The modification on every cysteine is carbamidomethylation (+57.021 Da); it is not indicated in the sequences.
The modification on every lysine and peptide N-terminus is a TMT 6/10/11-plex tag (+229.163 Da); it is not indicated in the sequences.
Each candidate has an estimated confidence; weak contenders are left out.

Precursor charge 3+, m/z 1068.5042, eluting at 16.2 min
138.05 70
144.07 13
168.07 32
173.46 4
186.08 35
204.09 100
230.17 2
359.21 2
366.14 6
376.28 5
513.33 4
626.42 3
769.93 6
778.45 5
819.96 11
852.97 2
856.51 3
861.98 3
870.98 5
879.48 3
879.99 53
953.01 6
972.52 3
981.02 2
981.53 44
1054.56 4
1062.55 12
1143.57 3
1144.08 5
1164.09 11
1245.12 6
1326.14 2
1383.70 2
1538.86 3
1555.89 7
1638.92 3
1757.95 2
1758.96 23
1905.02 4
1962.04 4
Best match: ENN[+1647.6132]LTELHK [fairly high]
Formula: C126[13C]8H221N21[15N]2O65
Theoretical neutral mass: 3202.4904 Da
Matched intensity: 87%
Backbone bonds with an ion: 5 of 8
Peaks accounted for: 138.05 ox HexNAc fragment; 144.07 ox HexNAc fragment; 168.07 ox HexNAc-2H2O; 186.08 ox HexNAc-H2O; 204.09 ox HexNAc; 230.17 whole tag; 359.21 b1; 366.14 ox HexHexNAc; 376.28 y1; 513.33 y2; 626.42 y3; 778.45 Y0++; 856.51 y5; 879.99 Y1++; 953.01 Y1+Fuc++; 981.53 Y2++; 1054.56 Y2+Fuc++; 1062.55 Y3++; 1143.57 Y4++; 1144.08 Y4++ isotope; 1555.89 Y0; 1758.96 Y1; 1905.02 Y1+Fuc; 1962.04 Y2

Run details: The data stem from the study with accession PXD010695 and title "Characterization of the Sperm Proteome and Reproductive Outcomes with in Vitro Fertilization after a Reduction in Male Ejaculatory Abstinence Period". The sample was prepared from Homo sapiens. Conditions of this sample: material: sperm from semen; clinical group: normal. Proteins were cut into peptides with trypsin. Instrument = Orbitrap Fusion; fragmentation = HCD.